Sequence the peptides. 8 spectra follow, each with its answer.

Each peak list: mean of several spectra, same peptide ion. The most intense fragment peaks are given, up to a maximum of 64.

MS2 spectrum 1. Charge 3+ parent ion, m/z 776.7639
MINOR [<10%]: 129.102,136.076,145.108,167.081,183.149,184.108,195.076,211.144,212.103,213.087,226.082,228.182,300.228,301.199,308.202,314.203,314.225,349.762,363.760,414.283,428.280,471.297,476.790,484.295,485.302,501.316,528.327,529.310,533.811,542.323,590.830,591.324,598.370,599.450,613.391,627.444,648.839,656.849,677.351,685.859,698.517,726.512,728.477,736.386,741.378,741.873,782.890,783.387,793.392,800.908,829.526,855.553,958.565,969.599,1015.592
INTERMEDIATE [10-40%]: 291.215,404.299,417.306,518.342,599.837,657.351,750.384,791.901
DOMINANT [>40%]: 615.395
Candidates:
#1 (+144.10)-K(+144.10)PLVENNDDGETLPNIK(+144.10) (confidence 0.99)
PTMs: an iTRAQ 4-plex tag on the N-terminus, an iTRAQ 4-plex tag on K1 and an iTRAQ 4-plex tag on K17
Annotated peaks:
145.11 intact tag
183.15 internal PL-CO
184.11 internal PN-CO
211.14 internal PL
212.10 internal PN
291.22 y1
308.20 y4(2+)
314.23 b3(2+)
363.76 b4(2+)
404.30 y2
417.31 b1
428.28 b5(2+)
476.79 b6-NH3(2+)
485.30 b6(2+)
501.32 y3-NH3
518.34 y3
533.81 b7-NH3(2+)
542.32 b7(2+)
590.83 b8-H2O(2+)
591.32 b8-NH3(2+)
598.37 y4-NH3
599.45 a3
599.84 b8(2+)
615.40 y4
627.44 b3
648.84 b9-NH3(2+)
657.35 b9(2+)
677.35 b10-NH3(2+)
685.86 b10(2+)
698.52 a4
726.51 b4
728.48 y5
741.38 b11-H2O(2+)
741.87 b11-NH3(2+)
750.38 b11(2+)
791.90 b12-H2O(2+)
800.91 b12(2+)
829.53 y6
855.55 b5
958.57 y7
969.60 b6
1015.59 y8

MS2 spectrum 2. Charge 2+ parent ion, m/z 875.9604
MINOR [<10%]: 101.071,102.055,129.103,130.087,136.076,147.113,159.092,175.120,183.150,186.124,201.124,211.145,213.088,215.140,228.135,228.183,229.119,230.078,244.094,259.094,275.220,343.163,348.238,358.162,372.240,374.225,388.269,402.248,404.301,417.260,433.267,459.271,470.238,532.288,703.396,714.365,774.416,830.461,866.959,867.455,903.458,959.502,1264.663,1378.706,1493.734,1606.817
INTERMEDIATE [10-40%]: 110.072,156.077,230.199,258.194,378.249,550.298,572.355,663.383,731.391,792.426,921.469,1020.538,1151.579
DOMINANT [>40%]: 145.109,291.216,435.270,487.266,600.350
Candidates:
#1 (+144.10)-IDNLMVEELDGSK(+144.10) (confidence 0.99)
PTMs: an iTRAQ 4-plex tag on the N-terminus and an iTRAQ 4-plex tag on K13
Annotated peaks:
102.06 E immonium
145.11 intact tag
201.12 internal VE-CO
228.14 internal NL
229.12 internal VE
230.08 internal DN
230.20 a1
258.19 b1
259.09 internal EE
291.22 y1
343.16 internal DNL
358.16 internal VEE
378.25 y2
417.26 y3-H2O
435.27 y3
459.27 a3
470.24 b3-NH3
487.27 b3
532.29 y4-H2O
550.30 y4
572.36 a4
600.35 b4
663.38 y5
703.40 a5
714.37 b5-NH3
731.39 b5
774.42 y6-H2O
792.43 y6
830.46 b6
866.96 parent-H2O(2+)
867.46 parent-NH3(2+)
903.46 y7-H2O
921.47 y7
959.50 b7
1020.54 y8
1151.58 y9
1264.66 y10
1378.71 y11
1493.73 y12

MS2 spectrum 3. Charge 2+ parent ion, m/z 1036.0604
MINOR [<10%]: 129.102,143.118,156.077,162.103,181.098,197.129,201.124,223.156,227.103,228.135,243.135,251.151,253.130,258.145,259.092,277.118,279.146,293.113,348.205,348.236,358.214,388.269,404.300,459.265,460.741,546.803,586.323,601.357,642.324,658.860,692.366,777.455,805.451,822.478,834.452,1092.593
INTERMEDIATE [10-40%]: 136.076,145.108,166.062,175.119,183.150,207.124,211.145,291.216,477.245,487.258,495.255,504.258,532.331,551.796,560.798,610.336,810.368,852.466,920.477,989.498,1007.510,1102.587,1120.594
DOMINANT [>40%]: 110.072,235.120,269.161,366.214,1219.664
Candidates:
#1 (+144.10)-K(+144.10)DC(+57.02)IDSIVPIFEPHI (confidence 0.99)
PTMs: an iTRAQ 4-plex tag on the N-terminus, an iTRAQ 4-plex tag on K1 and carbamidomethylation on C3
Annotated peaks:
110.07 H immonium
145.11 intact tag
183.15 internal PI-CO
197.13 internal VP
201.12 internal SI
207.12 internal PH-CO
211.15 internal PI
227.10 internal EP
235.12 internal PH
251.15 y2-H2O
269.16 y2
277.12 internal FE
348.21 y3-H2O
358.21 internal PIF
366.21 y3
477.25 y4-H2O
487.26 internal PIFE
495.26 y4
532.33 b2
551.80 b7-H2O(2+)
560.80 b7(2+)
610.34 b8(2+)
642.32 y5
658.86 b9(2+)
692.37 b3
777.46 a4
805.45 b4
834.45 y7-H2O
852.47 y7
920.48 b5
989.50 b6-H2O
1007.51 b6
1092.59 a7
1102.59 b7-H2O
1120.59 b7
1219.66 b8

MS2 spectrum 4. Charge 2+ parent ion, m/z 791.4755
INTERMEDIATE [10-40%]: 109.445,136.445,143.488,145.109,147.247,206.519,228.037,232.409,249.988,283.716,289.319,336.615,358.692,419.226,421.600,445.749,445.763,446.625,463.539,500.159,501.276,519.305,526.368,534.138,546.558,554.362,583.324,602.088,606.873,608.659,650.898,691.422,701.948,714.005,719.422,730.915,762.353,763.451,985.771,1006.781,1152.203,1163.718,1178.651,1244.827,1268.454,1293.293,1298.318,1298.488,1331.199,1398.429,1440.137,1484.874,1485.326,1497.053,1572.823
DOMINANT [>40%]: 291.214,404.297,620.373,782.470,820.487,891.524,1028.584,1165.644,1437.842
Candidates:
#1 (+144.10)-K(+144.10)HHASISELK(+144.10) (confidence 0.99)
PTMs: an iTRAQ 4-plex tag on the N-terminus, an iTRAQ 4-plex tag on K1 and an iTRAQ 4-plex tag on K10
Annotated peaks:
145.11 intact tag
291.21 y1
404.30 y2
526.37 a2
554.36 b2
583.32 y9(2+)
620.37 y4
691.42 b3
782.47 parent-H2O(2+)
820.49 y6
891.52 y7
1028.58 y8
1165.64 y9
1178.65 b8

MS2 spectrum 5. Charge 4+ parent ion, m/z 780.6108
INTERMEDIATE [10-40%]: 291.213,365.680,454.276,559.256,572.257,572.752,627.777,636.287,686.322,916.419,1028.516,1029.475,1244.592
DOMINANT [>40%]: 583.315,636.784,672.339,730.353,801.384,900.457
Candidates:
#1 (+144.10)-GQDNLENNNQVNNNYDTQGIM(+15.99)EYK(+144.10) (confidence 0.90)
PTMs: an iTRAQ 4-plex tag on the N-terminus, oxidation on M21 and an iTRAQ 4-plex tag on K24
Annotated peaks:
291.21 y1
365.68 y4(2+)
454.28 y2
559.26 b4
583.32 y3
672.34 b5
730.35 y4
801.38 b6
900.46 y6
916.42 y14-NH3(2+)
1028.52 y7
1029.48 b8
1244.59 y9

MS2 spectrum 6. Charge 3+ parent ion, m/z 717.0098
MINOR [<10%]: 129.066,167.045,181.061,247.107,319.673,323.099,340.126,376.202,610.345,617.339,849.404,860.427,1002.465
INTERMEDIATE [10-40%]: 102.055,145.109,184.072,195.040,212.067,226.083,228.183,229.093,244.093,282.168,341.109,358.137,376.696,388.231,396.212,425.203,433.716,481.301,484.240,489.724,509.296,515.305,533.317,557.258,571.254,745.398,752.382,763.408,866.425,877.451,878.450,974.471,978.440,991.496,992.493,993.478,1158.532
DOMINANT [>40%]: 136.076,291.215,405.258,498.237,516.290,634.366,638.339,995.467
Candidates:
#1 (+144.10)-HNLENNEYNNETQNK(+144.10) (confidence 0.99)
PTMs: an iTRAQ 4-plex tag on the N-terminus and an iTRAQ 4-plex tag on K15
Annotated peaks:
102.06 E immonium
136.08 Y immonium
145.11 intact tag
226.08 internal EN-H2O
229.09 internal NN
244.09 internal EN
282.17 b1
291.22 y1
319.67 b4(2+)
340.13 internal ENN-H2O
358.14 internal ENN
376.70 b5(2+)
388.23 y2-NH3
396.21 b2
405.26 y2
425.20 b6-NH3(2+)
433.72 b6(2+)
481.30 a3
489.72 b7-NH3(2+)
498.24 b7(2+)
509.30 b3
515.31 y3-H2O
516.29 y3-NH3
533.32 y3
571.25 b8-NH3(2+)
610.35 a4
617.34 y4-NH3
634.37 y4
638.34 b4
745.40 y5-H2O
752.38 b5
763.41 y5
849.40 b6-NH3
860.43 y6-NH3
866.43 b6
877.45 y6
878.45 y6 13C
974.47 y7-NH3
978.44 b7-NH3
991.50 y7
992.49 y7 13C
995.47 b7
1158.53 b8

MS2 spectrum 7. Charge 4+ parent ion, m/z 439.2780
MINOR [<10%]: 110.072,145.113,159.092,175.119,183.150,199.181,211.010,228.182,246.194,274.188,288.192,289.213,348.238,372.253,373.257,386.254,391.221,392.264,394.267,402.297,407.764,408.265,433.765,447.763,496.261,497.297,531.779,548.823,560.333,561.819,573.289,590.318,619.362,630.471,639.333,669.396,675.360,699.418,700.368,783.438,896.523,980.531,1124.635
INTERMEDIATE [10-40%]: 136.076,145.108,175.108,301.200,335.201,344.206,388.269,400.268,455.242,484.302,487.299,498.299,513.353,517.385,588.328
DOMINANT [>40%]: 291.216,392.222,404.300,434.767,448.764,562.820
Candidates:
#1 (+144.10)-HK(+144.10)DNLVEIIIK(+144.10) (confidence 0.99)
PTMs: an iTRAQ 4-plex tag on the N-terminus, an iTRAQ 4-plex tag on K2 and an iTRAQ 4-plex tag on K11
Annotated peaks:
110.07 H immonium
145.11 intact tag
274.19 y1-NH3
291.22 y1
335.20 b3(2+)
392.22 b4(2+)
404.30 y2
448.76 b5(2+)
498.30 b6(2+)
517.39 y3
562.82 b7(2+)
619.36 b8(2+)
630.47 y4
669.40 b3
783.44 b4
896.52 b5
1124.64 b7

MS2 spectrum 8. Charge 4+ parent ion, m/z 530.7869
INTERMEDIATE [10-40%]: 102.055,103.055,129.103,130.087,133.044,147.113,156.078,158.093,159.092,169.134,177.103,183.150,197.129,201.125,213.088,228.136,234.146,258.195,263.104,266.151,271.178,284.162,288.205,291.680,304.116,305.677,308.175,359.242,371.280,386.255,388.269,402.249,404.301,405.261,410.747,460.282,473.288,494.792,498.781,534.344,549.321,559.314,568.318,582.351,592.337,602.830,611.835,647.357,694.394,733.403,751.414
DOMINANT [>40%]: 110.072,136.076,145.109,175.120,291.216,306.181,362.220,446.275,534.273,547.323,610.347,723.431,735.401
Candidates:
#1 (+144.10)-IQSHLPVSESFGFTSALR (confidence 0.99)
PTMs: an iTRAQ 4-plex tag on the N-terminus
Annotated peaks:
102.06 E immonium
110.07 H immonium
145.11 intact tag
158.09 y1-NH3
169.13 internal PV-CO
175.12 y1
197.13 internal PV
258.20 b1
266.15 internal PVS-H2O
271.18 y2-NH3
284.16 internal PVS
288.21 y2
304.12 internal SES
305.68 b4(2+)
359.24 y3
362.22 b5(2+)
386.26 b2
410.75 b6(2+)
446.28 y4
460.28 b7(2+)
473.29 b3
494.79 b8-H2O(2+)
547.32 y5
559.31 b9-H2O(2+)
568.32 b9(2+)
582.35 a4
592.34 b4-H2O
602.83 b10-H2O(2+)
610.35 b4
611.84 b10(2+)
694.39 y6
723.43 b5
733.40 y7-H2O
751.41 y7

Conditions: The sample was obtained from Plasmodium falciparum. Fragmentation by HCD.